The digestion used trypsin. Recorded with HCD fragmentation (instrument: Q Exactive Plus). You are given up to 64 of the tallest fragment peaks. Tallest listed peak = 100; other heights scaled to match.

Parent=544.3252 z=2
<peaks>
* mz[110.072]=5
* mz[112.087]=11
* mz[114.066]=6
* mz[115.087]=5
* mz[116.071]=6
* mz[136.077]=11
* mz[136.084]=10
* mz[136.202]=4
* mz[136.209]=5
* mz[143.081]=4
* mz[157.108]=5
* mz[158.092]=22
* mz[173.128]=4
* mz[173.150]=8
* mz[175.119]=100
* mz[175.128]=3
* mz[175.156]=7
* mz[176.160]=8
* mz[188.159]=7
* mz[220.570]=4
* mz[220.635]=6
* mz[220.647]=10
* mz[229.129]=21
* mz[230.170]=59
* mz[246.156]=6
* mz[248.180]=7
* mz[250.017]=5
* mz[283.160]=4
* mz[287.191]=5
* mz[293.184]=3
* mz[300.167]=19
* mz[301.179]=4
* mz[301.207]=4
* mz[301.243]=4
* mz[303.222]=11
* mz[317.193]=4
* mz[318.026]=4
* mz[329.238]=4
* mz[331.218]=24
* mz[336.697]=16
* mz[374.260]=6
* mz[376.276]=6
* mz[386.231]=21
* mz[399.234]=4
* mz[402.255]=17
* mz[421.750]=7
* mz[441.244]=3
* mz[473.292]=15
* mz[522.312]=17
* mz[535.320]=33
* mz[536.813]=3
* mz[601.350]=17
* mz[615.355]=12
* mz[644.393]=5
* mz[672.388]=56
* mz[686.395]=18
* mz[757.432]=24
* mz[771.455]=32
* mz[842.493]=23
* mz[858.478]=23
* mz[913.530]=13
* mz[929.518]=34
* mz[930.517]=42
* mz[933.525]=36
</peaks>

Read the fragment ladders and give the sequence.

The precursor m/z of 544.3252 at charge 2+ translates to a neutral mass of 1086.636 Da.

y series read C-terminus first; origin at water plus a proton (19.018):
y1 175.119: +156.101 = R
y2 246.156: +71.037 = A
y3 317.193: +71.037 = A
y? 615.355: +298.162 = a gap, not read here
y? 686.395: +71.040 = A
y? 757.432: +71.037 = A
Final y -> MH+: 330.21 = T with the terminal +229.16

b series from the N-terminal end, starting value H+ (1.007):
b1 331.218: +330.211 = T with the terminal +229.16
b2 402.255: +71.037 = A
b3 473.292: +71.037 = A
b? 601.350: +128.058 = a gap consistent with Q, or A + G
b? 672.388: +71.038 = A
b? 771.455: +99.067 = V
b? 842.493: +71.038 = A
b? 913.530: +71.037 = A
Delta mass, final b ion to full peptide (MH+ minus water): 156.10 = R

These steps get as far as [+229.1629]-TAA(128.058 Da)AVAAR, leaving the gaps open.

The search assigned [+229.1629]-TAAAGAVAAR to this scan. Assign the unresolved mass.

128.058 = AG (calculated 128.059)
Calculated mass 1086.635 Da; observed 1086.636 Da.

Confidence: confident
What each peak is:
mz,ion
175.12,y1+
230.17,tag ion
672.39,b6+
535.32,precursor-H2O++
771.46,b7+
331.22,b1+
757.43,y9+
842.49,b8+
158.09,y1-NH3+
229.13,y2-NH3+
300.17,y3-NH3+
686.40,y8+
402.26,b2+
601.35,b5+
473.29,b3+
913.53,b9+
615.36,y7+
303.22,a1+
112.09,immonium R-NH3
374.26,a2+
246.16,y2+
157.11,y1-H2O+
115.09,AA-CO internal
644.39,a6+
143.08,AA internal
317.19,y3+
399.23,y4-NH3+